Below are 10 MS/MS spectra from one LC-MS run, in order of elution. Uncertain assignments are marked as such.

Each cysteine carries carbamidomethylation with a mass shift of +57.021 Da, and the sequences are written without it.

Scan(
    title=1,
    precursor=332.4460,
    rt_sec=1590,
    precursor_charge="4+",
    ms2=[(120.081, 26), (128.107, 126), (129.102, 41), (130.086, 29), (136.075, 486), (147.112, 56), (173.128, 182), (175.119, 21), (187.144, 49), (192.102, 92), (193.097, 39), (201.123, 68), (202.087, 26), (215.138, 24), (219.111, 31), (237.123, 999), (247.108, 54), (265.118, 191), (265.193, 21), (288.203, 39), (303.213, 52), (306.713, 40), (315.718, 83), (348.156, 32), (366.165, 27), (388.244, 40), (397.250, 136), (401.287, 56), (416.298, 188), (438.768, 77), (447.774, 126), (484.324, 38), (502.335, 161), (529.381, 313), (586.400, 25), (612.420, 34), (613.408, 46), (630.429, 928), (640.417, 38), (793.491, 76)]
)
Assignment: NQVLVFVHSRK, probability 0.45; or FSAYRTAIKIR selected as M+1, probability 0.05
More than one peptide fits the precursor and some of the fragments.
Annotation, assuming the first:
| m/z | ion |
|---|---|
| 120.081 | F immonium |
| 129.102 | y1-H2O |
| 130.086 | y1-NH3 |
| 147.112 | y1 |
| 303.213 | y2 |
Probable co-eluting peptide: VTYTLLRK (3+, m/z 331.87): b2 201.123, y3 416.298, y4 529.381, y5 630.429, y6 793.491

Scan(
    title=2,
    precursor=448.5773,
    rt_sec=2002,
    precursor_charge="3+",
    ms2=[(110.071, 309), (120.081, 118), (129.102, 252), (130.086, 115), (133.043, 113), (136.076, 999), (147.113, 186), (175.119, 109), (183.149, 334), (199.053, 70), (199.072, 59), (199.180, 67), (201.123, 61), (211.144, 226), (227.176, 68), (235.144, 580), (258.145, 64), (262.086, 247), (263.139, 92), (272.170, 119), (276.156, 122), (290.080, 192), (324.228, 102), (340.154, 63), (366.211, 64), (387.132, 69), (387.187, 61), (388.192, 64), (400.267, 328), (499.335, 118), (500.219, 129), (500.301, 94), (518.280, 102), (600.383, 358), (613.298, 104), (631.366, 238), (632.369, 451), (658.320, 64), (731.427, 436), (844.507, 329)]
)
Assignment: CEPIIMTVPRK, probability 0.99
Theoretical neutral mass: 1342.7101 Da
Matched intensity: 41%
Backbone bonds with an ion: 8 of 10
Annotation:
| m/z | ion |
|---|---|
| 129.102 | y1-H2O |
| 130.086 | y1-NH3 |
| 133.043 | a1 |
| 147.113 | y1 |
| 262.086 | a2 |
| 290.080 | b2 |
| 324.228 | int PII |
| 366.211 | y6^2 |
| 387.132 | b3 |
| 400.267 | y3 |
| 499.335 | y4 |
| 500.219 | b4 |
| 600.383 | y5 |
| 613.298 | b5 |
| 731.427 | y6 |
| 844.507 | y7 |

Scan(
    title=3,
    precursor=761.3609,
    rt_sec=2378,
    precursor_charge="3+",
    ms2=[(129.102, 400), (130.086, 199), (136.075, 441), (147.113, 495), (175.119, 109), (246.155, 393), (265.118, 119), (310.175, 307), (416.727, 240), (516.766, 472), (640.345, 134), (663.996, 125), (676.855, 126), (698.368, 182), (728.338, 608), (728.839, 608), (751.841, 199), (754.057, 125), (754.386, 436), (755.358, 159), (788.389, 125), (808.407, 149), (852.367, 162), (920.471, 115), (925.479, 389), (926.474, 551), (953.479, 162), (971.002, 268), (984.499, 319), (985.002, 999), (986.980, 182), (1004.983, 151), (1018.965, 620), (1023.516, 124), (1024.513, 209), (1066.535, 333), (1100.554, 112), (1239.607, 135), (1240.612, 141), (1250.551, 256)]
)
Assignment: YEEEVLSREDAEGRLMEAR, probability 0.60
Annotation:
| m/z | ion |
|---|---|
| 136.075 | Y immonium |
| 175.119 | y1 |
| 246.155 | y2 |
| 265.118 | a2 |
| 416.727 | y7^2 |
| 516.766 | y9^2 |
| 663.996 | y17^3 |
| 755.358 | precursor-H2O^3 |
| 986.980 | y17-NH3^2 |
| 1018.965 | b17^2 |
| 1250.551 | b10 |

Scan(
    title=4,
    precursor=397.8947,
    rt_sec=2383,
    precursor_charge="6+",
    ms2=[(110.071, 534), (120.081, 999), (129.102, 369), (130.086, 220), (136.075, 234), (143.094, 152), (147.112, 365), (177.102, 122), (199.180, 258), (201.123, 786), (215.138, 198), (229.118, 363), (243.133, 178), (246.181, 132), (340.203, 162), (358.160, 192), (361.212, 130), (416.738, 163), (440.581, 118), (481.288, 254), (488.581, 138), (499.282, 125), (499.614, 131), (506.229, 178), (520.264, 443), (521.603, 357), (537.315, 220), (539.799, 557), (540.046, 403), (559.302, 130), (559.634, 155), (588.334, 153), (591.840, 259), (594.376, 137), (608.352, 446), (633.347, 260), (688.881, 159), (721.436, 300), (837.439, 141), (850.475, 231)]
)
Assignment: LINRPIIVFRGEHGFIGCRK, probability 0.90
Theoretical neutral mass: 2381.3267 Da
Matched intensity: 44%
Backbone bonds with an ion: 8 of 19
Annotation:
| m/z | ion |
|---|---|
| 110.071 | H immonium |
| 120.081 | F immonium |
| 129.102 | y1-H2O |
| 130.086 | y1-NH3 |
| 147.112 | y1 |
| 199.180 | a2 |
| 481.288 | int INRP |
| 488.581 | y12^3 |
| 520.264 | y4 |
| 521.603 | y13^3 |
| 559.302 | y14^3 |
| 559.634 | y14^3 M+1 |
| 594.376 | b5 |
| 633.347 | y5 |
| 837.439 | y7 |

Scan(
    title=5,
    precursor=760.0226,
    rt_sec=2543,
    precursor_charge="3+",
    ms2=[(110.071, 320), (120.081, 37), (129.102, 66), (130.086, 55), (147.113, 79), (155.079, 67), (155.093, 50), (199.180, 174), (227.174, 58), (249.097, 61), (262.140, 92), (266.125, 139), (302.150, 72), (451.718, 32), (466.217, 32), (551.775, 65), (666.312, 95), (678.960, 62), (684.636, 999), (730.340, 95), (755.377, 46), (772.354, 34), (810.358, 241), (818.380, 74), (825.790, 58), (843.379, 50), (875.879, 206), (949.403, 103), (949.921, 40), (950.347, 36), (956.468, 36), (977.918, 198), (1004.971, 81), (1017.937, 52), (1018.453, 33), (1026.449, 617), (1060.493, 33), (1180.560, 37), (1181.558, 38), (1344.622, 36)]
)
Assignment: IIPGFMCQGGDFTRHNGTGGR, probability 0.90
Theoretical neutral mass: 2277.0531 Da
Matched intensity: 71%
Backbone bonds with an ion: 8 of 20
Annotation:
| m/z | ion |
|---|---|
| 110.071 | H immonium |
| 120.081 | F immonium |
| 199.180 | a2 |
| 227.174 | b2 |
| 302.150 | int PGF |
| 551.775 | y10^2 |
| 666.312 | y13^2 |
| 684.636 | y19^3 |
| 730.340 | y14^2 |
| 810.358 | y15^2 |
| 875.879 | y16^2 |
| 949.403 | y17^2 |
| 977.918 | y18^2 |
| 1017.937 | y19-NH3^2 |
| 1026.449 | y19^2 |

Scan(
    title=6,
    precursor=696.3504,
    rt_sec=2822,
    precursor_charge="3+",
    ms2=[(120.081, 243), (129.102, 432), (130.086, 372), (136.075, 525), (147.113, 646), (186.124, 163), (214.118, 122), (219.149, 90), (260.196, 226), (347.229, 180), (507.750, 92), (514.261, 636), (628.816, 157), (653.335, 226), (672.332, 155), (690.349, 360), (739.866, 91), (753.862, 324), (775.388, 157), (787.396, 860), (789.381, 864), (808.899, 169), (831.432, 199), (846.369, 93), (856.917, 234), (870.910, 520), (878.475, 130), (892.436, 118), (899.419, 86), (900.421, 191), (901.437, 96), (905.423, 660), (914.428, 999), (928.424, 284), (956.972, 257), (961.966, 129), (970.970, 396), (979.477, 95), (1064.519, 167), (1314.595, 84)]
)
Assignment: ERIDTRNELESYAYSLK, probability 0.99
Theoretical neutral mass: 2086.0331 Da
Matched intensity: 74%
Backbone bonds with an ion: 10 of 16
Annotation:
| m/z | ion |
|---|---|
| 129.102 | y1-H2O |
| 130.086 | y1-NH3 |
| 136.075 | Y immonium |
| 147.113 | y1 |
| 260.196 | y2 |
| 347.229 | y3 |
| 507.750 | b8^2 |
| 514.261 | b4 |
| 628.816 | b10^2 |
| 653.335 | y16^3 |
| 672.332 | b11^2 |
| 690.349 | precursor-H2O^3 |
| 753.862 | b12^2 |
| 787.396 | y13^2 |
| 789.381 | b13^2 |
| 870.910 | b14^2 |
| 905.423 | b15-H2O^2 |
| 914.428 | b15^2 |
| 961.966 | b16-H2O^2 |
| 970.970 | b16^2 |

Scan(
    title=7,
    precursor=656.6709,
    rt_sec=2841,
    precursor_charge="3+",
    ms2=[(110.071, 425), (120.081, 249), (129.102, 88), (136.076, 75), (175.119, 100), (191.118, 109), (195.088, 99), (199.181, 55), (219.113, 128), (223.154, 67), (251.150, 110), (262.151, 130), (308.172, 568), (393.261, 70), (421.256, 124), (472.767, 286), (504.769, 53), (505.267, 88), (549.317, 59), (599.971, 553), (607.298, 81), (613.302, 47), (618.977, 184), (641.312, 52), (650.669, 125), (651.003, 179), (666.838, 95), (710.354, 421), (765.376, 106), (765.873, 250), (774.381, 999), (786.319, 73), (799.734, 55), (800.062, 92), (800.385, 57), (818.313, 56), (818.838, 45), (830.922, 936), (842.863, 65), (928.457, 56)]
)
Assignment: LGHLQSSWDTLREAAAGR, probability 0.90
Theoretical neutral mass: 1966.9973 Da
Matched intensity: 78%
Backbone bonds with an ion: 8 of 17
Annotation:
| m/z | ion |
|---|---|
| 110.071 | H immonium |
| 175.119 | y1 |
| 195.088 | int GH |
| 223.154 | int HL-CO |
| 251.150 | int HL |
| 308.172 | b3 |
| 393.261 | a4 |
| 421.256 | b4 |
| 472.767 | y9^2 |
| 549.317 | b5 |
| 599.971 | y16^3 |
| 618.977 | y17^3 |
| 650.669 | precursor-H2O^3 |
| 651.003 | precursor-NH3^3 |
| 666.838 | y12^2 |
| 710.354 | y13^2 |
| 765.376 | y14-H2O^2 |
| 765.873 | y14-NH3^2 |
| 774.381 | y14^2 |
| 830.922 | y15^2 |

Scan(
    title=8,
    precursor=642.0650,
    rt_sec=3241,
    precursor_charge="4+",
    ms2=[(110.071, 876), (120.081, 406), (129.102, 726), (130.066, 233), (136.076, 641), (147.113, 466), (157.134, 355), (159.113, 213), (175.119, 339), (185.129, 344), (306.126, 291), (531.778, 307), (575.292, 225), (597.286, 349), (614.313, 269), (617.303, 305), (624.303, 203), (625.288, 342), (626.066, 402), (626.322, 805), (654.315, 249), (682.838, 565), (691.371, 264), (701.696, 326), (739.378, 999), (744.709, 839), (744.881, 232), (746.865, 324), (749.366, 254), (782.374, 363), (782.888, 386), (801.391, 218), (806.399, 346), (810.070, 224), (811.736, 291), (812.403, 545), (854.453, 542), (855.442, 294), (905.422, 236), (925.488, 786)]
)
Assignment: M[Oxidation]WENRQNLLSQSHAYQQFLR, probability 0.90
Theoretical neutral mass: 2564.2343 Da
Matched intensity: 51%
Backbone bonds with an ion: 9 of 19
Annotation:
| m/z | ion |
|---|---|
| 110.071 | H immonium |
| 120.081 | F immonium |
| 136.076 | Y immonium |
| 175.119 | y1 |
| 306.126 | a2 |
| 531.778 | y8^2 |
| 575.292 | y9^2 |
| 626.066 | precursor-CH4SO^4 |
| 626.322 | precursor-CH4SO^4 M+1 |
| 682.838 | y11^2 |
| 701.696 | y17^3 |
| 739.378 | y12^2 |
| 744.709 | y18^3 |
| 854.453 | y6 |
| 925.488 | y7 |

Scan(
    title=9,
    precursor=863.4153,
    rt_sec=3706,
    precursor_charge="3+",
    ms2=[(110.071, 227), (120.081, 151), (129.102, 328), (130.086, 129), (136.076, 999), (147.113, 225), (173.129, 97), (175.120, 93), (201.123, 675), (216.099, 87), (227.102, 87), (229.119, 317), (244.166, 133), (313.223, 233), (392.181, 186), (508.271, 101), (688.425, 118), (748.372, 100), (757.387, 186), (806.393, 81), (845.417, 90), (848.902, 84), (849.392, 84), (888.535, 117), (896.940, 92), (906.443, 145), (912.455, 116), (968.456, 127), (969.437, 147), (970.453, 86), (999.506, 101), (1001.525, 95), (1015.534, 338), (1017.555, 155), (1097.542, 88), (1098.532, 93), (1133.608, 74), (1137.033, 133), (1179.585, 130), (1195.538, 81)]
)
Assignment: DLYANTVLSGGSTMYPGIADRMQK, probability 0.90
Theoretical neutral mass: 2587.2411 Da
Matched intensity: 52%
Backbone bonds with an ion: 6 of 23
Annotation:
| m/z | ion |
|---|---|
| 129.102 | y1-H2O |
| 130.086 | y1-NH3 |
| 136.076 | Y immonium |
| 147.113 | y1 |
| 201.123 | a2 |
| 216.099 | int NT |
| 229.119 | b2 |
| 392.181 | b3 |
| 508.271 | y9^2 |
| 748.372 | y6 |
| 906.443 | y17^2 |
| 1015.534 | y9 |

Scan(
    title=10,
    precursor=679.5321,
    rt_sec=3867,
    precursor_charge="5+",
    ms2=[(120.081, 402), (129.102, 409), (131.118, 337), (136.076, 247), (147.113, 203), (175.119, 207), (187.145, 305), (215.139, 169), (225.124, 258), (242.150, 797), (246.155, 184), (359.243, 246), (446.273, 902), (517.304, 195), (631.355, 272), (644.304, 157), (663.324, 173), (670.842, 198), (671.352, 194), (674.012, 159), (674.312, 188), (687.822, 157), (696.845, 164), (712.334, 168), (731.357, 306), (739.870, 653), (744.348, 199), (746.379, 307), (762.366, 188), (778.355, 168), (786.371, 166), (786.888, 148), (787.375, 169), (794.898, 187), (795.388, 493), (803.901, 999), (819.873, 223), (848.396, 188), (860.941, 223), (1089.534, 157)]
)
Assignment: LQEEMLQREEAESTLQSFRQDVDNASLAR, probability 0.90
Theoretical neutral mass: 3392.6267 Da
Matched intensity: 65%
Backbone bonds with an ion: 12 of 28
Annotation:
| m/z | ion |
|---|---|
| 120.081 | F immonium |
| 175.119 | y1 |
| 187.145 | int TL-CO |
| 215.139 | int TL |
| 225.124 | b2-NH3 |
| 242.150 | b2 |
| 246.155 | y2 |
| 359.243 | y3 |
| 446.273 | y4 |
| 517.304 | y5 |
| 631.355 | y6 |
| 731.357 | y13-NH3^2 |
| 739.870 | y13^2 |
| 744.348 | b6 |
| 746.379 | y7 |
| 778.355 | b13-H2O^2 |
| 787.375 | b13^2 |
| 794.898 | y14-H2O^2 |
| 795.388 | y14-NH3^2 |
| 803.901 | y14^2 |

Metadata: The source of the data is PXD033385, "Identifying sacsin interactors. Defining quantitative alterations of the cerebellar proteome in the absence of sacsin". Species listed for the study: Homo sapiens and Mus musculus. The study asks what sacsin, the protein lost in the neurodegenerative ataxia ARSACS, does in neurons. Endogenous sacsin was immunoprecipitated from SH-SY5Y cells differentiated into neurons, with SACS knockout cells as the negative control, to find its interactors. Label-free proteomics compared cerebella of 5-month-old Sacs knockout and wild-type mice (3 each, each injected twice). Conditions of this sample: strain: C57BL/6; material: cerebellum; genotype: wild type; extract: whole tissue lysate (8 M urea); method: Orbitrap Exploris 480. Enzyme used for proteolysis: trypsin. Spectra were acquired by HCD fragmentation.